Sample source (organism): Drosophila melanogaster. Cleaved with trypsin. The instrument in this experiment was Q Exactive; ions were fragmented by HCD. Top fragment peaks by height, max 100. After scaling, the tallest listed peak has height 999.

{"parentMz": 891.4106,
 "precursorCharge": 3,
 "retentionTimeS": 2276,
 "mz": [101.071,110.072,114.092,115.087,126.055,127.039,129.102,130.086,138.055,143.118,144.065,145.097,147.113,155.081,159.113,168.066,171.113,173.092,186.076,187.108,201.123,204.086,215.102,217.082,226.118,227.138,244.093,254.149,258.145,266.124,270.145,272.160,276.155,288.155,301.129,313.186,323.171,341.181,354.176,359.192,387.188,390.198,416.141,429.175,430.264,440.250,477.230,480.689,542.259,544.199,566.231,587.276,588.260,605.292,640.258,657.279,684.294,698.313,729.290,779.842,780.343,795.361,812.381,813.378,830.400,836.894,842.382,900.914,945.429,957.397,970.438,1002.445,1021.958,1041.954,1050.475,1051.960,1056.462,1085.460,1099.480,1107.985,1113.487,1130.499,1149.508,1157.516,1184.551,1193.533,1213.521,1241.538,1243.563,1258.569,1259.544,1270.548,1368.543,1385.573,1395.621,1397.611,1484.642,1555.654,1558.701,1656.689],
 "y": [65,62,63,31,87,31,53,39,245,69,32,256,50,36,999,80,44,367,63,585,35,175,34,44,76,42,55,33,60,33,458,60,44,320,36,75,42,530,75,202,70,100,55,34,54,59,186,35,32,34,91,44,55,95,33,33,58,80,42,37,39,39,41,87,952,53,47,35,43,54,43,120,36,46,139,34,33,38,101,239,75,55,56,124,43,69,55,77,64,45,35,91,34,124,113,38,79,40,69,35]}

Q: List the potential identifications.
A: SVTAVDGNEQLYHQQGDPQQSNEK [secure, 99%]

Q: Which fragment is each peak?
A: 147.11 y1, 276.16 y2, 390.20 y3, 477.23 y4, 605.29 y5, 830.40 y7, 945.43 y8, 1002.45 y9, 1130.50 y10, 1258.57 y11, 1395.62 y12, 698.31 y12^2+, 1558.70 y13, 779.84 y13^2+, 1021.96 y17^2+, 1050.48 y18^2+, 1107.99 y19^2+, 1157.52 y20^2+, 1243.56 y22^2+, 187.11 b2, 288.16 b3, 359.19 b4, 970.44 b18^2+, 129.10 y1-H2O, 130.09 y1-NH3, 258.15 y2-H2O, 587.28 y5-H2O, 588.26 y5-NH3, 812.38 y7-H2O, 813.38 y7-NH3, 1113.49 y10-NH3, 1241.54 y11-NH3, 1041.95 y18-NH3^2+, 1099.48 y19-NH3^2+, 270.15 b3-H2O, 341.18 b4-H2O, 440.25 b5-H2O, 159.11 a2, 143.12 internal AV-CO, 145.10 internal TA-CO, 155.08 internal TA-H2O, 171.11 internal AV, 173.09 internal TA, 201.12 internal VT, 215.10 internal VD, 226.12 internal PQ, 244.09 internal NE, 254.15 internal VTA-H2O, 266.12 internal HQ, 272.16 internal VTA, 301.13 internal YH, 354.18 internal PQQ, 387.19 internal TAVD, 416.14 internal DGNE, 429.18 internal GNEQ, 684.29 internal PQQSNE, 101.07 immonium Q, 110.07 immonium H, 780.34 y13^2+ M+1

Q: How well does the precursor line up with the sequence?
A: Taking 891.4109 as the calculated m/z, the error equals -0.4 ppm.

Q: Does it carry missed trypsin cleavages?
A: Count: 0.

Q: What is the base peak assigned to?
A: The signal at m/z 159.113 is annotated a2: the first 2 residues (SV), charge 1+, minus CO.

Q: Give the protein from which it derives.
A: Lamin Dm0 (Lam, P08928), residues 595 to 618.